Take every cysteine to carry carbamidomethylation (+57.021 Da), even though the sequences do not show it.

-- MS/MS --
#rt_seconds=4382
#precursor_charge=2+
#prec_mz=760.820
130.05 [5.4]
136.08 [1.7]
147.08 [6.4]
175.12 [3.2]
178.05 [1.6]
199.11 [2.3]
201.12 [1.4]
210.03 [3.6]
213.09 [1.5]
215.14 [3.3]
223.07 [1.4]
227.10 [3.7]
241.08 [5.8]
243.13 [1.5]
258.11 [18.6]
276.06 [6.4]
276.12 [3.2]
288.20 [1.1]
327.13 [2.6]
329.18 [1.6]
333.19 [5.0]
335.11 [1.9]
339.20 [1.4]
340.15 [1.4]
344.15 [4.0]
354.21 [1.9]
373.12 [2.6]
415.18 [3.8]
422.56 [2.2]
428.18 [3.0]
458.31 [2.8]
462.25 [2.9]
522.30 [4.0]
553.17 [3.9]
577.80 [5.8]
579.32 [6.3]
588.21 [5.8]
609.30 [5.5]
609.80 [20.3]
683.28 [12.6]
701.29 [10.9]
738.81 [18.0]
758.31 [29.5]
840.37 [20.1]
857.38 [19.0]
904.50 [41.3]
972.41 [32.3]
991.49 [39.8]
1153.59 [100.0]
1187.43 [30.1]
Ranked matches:
- CPDNTLGVDCIEQ (98%)
Intensity explained: 29%; Bonds covered: 8 of 12; Protein: Nidogen-1 (NID1, P14543); Location: 1234-1246; Precursor neutral mass: 1519.625 Da
Matched peaks: {"130.05": "y1-NH3", "147.08": "y1", "258.11": "y2-H2O", "276.12": "y2", "327.13": "internal-PDN", "329.18": "internal-NTL", "373.12": "b3", "588.21": "b5", "683.28": "b6-H2O", "701.29": "b6", "758.31": "b7", "857.38": "b8", "972.41": "b9"}

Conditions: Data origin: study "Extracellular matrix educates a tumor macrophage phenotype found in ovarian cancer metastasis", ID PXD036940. Source species: Homo sapiens. The protease used was trypsin. Data acquired on Q Exactive.